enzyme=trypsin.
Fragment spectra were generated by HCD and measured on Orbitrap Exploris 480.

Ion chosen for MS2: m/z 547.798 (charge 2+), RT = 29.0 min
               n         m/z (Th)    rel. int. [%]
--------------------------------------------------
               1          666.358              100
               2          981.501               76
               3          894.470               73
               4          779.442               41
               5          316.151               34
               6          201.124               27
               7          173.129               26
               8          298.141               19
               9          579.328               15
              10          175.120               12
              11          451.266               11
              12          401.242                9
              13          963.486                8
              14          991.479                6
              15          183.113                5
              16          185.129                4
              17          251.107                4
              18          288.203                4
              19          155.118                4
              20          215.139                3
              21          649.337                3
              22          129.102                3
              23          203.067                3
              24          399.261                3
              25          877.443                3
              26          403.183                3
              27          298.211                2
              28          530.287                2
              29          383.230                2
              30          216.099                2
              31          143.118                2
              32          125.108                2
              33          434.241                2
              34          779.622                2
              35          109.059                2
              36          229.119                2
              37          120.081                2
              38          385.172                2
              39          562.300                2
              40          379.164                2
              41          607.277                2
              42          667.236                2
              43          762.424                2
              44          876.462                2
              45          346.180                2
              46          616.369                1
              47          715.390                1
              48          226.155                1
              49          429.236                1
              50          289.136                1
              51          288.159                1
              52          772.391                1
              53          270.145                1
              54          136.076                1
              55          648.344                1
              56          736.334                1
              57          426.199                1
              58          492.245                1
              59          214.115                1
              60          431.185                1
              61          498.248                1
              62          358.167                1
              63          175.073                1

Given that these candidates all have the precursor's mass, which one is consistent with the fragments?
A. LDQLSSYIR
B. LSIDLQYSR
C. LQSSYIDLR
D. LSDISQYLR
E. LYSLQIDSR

D = LSDISQYLR. b and y ion matches: 5 for A, 6 for B, 3 for C, 11 for D and 2 for E.

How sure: high
Peaks accounted for:
- immonium Y, 136.076
- a2, 173.129
- int SD-CO, 175.073
- y1, 175.120
- b2-H2O, 183.113
- b2, 201.124
- int SD, 203.067
- int SQ, 216.099
- int DI, 229.119
- a3, 288.159
- y2, 288.203
- b3-H2O, 298.141
- b3, 316.151
- int SQY, 379.164
- a4, 401.242
- int SDIS, 403.183
- b4, 429.236
- y3-NH3, 434.241
- y3, 451.266
- int ISQY, 492.245
- y4-NH3, 562.300
- y4, 579.328
- y5-H2O, 648.344
- y5-NH3, 649.337
- y5, 666.358
- y6, 779.442
- y7-H2O, 876.462
- y7-NH3, 877.443
- y7, 894.470
- y8-H2O, 963.486
- y8, 981.501